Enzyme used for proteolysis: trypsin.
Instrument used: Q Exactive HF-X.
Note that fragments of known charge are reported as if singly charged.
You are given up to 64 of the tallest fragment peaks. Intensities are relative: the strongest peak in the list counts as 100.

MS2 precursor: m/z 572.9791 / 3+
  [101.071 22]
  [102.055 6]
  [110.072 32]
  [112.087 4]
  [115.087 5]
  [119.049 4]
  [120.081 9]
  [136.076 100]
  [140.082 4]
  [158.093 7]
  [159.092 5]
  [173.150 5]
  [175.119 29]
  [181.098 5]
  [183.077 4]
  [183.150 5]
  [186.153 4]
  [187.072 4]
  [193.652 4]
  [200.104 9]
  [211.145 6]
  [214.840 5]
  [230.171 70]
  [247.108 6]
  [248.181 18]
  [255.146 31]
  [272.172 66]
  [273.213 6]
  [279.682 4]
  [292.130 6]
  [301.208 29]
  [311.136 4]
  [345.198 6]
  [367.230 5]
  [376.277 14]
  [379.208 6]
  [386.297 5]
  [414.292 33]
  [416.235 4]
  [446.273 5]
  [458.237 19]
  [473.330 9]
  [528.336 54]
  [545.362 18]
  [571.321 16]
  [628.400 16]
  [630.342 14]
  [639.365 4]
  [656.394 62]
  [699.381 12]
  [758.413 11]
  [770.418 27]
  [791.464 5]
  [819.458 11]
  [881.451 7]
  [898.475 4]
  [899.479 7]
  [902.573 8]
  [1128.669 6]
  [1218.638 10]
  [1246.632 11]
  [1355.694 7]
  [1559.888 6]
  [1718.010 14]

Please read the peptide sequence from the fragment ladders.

Neutral precursor mass: 1715.915 Da, from m/z 572.9791 at charge 3+.

y series from the C-terminal end, starting value H2O + H+ (19.018):
y1 175.119: +156.101 = R
y2 272.172: +97.053 = P
y? 458.237: +186.065 = a gap consistent with W, or A + D, or E + G
y? 571.321: +113.084 = L/I
y? 699.381: +128.060 = Q
y? 770.418: +71.037 = A
y? 898.475: +128.057 = Q
MH+ - last y ion: 818.45 = a gap, left open

The b ladder begins at 1.007 (a proton) and is read from the N-terminus:
b1 301.208: +300.201 = A with the terminal +229.16
b2 414.292: +113.084 = L/I
b3 528.336: +114.044 = N
b4 656.394: +128.058 = Q
b5 819.458: +163.064 = Y

Sequence with mass gaps: (+229.16)-ALNQYQAQL(186.065 Da)PR. L stands for leucine or isoleucine, which have the same mass.

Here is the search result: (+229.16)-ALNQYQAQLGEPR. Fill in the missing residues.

GE weighs 186.064, for the gap of 186.065.
The peptide's calculated mass is 1715.916 Da.

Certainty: 99%
Explained peaks: [(101.071, "imm(Q)"), (102.055, "imm(E)"), (112.087, "imm(R-NH3)"), (136.076, "imm(Y)"), (158.093, "y1-NH3"), (175.119, "y1"), (187.072, "internal GE"), (200.104, "internal QA"), (230.171, "intact tag"), (255.146, "y2-NH3"), (272.172, "y2"), (273.213, "a1"), (292.130, "internal QY"), (301.208, "b1"), (386.297, "a2"), (414.292, "b2"), (458.237, "y4"), (528.336, "b3"), (571.321, "y5"), (628.400, "a4"), (639.365, "b4-NH3"), (656.394, "b4"), (699.381, "y6"), (770.418, "y7"), (791.464, "a5"), (819.458, "b5"), (881.451, "y8-NH3"), (898.475, "y8")]